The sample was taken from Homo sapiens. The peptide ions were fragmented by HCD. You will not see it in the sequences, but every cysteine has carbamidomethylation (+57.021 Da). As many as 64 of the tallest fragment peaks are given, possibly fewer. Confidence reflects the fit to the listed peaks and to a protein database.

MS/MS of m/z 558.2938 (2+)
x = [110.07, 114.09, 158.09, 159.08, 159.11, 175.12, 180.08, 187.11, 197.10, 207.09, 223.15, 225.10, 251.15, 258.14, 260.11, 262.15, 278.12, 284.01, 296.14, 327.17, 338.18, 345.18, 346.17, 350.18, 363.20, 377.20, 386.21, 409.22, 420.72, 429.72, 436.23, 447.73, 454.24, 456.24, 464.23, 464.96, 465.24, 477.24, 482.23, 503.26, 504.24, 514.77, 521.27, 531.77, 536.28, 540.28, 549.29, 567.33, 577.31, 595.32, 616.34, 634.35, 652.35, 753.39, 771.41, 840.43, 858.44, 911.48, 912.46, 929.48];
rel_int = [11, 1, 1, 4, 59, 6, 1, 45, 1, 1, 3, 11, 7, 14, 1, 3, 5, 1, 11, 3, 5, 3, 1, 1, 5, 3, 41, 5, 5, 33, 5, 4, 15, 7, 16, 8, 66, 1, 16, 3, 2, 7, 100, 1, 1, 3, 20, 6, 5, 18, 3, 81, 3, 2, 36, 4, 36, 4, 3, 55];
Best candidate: SVASHLGTTSR
Chance of being right: 0.99
Formula: C45H78N16O17; Calculated mass: 1114.5731 Da; Mass error: -0.0 ppm; Share of listed intensity explained: 96%; Bonds covered: 10 of 10; From protein: Tumor necrosis factor ligand superfamily member 8 (TNFSF8, P32971); Protein positions: 26-36; Observed mass: 1114.573 Da
Annotated peaks:
110.07 → imm. H
158.09 → y1-NH3
159.08 → internal AS
159.11 → a2
175.12 → y1
187.11 → b2
197.10 → internal SH-CO
207.09 → internal SH-H2O
223.15 → internal HL-CO
225.10 → internal SH
251.15 → internal HL
258.14 → b3
262.15 → y2
278.12 → internal ASH-H2O
296.14 → internal ASH
327.17 → b4-H2O
338.18 → internal SHL
345.18 → b4
346.17 → y3-NH3
363.20 → y3
377.20 → b8++
386.21 → y7++
409.22 → internal ASHL
420.72 → y8-H2O++
429.72 → y8++
454.24 → a5
456.24 → y9-H2O++
464.23 → b5-H2O
465.24 → y9++
482.23 → b5
503.26 → y5-H2O
504.24 → y5-NH3
514.77 → y10++
521.27 → y5
549.29 → prec-H2O++
567.33 → a6
577.31 → b6-H2O
595.32 → b6
616.34 → y6-H2O
634.35 → y6
652.35 → b7
753.39 → b8
771.41 → y7
840.43 → y8-H2O
858.44 → y8
929.48 → y9